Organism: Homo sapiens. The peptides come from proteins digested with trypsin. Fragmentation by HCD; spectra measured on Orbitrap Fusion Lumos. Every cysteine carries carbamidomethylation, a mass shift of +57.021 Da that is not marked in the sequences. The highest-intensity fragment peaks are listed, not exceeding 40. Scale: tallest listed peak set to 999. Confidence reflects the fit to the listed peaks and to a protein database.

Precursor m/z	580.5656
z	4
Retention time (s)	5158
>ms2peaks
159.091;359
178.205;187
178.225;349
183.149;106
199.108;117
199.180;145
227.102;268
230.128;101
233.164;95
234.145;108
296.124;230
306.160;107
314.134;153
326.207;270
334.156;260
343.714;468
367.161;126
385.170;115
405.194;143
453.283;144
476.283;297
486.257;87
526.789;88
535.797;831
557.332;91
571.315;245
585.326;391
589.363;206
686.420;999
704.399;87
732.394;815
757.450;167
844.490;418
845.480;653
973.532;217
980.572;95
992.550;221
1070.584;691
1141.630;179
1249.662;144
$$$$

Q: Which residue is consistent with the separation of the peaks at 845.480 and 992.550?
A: Peak-to-peak difference 147.070; matches phenylalanine (F), residue mass 147.068.

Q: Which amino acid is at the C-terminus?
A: Lysine, written K.

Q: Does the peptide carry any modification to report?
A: Reportable modification: yes; a diglycine remnant of ubiquitin on K17.

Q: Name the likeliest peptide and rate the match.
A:
1. KEDLVFIFWAPESAPLK(+114.04)SK, confident

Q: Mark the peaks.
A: 159.091 [imm. W], 199.108 [internal PE-CO], 227.102 [internal PE], 234.145 [y2+], 296.124 [internal PES-H2O], 306.160 [internal FW-CO], 314.134 [internal PES], 334.156 [internal FW], 343.714 [y5++], 385.170 [internal APES], 405.194 [internal FWA], 453.283 [internal PLK(+114.04)], 476.283 [y3+], 486.257 [b4+], 526.789 [y9-H2O++], 535.797 [y9++], 557.332 [a5+], 571.315 [y10++], 585.326 [b5+], 589.363 [y4+], 686.420 [y5+], 704.399 [a6+], 732.394 [b6+], 844.490 [y7+], 845.480 [b7+], 973.532 [y8+], 992.550 [b8+], 1070.584 [y9+], 1141.630 [y10+], 1249.662 [b10+]

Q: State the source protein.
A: Cofilin-1 (CFL1, P23528), residues 96 to 114; it is shared, with other genes numbering 1.

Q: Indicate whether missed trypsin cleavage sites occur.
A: 1 skipped, after K1.

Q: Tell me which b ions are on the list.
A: b4, b5, b6, b7, b8 and b10.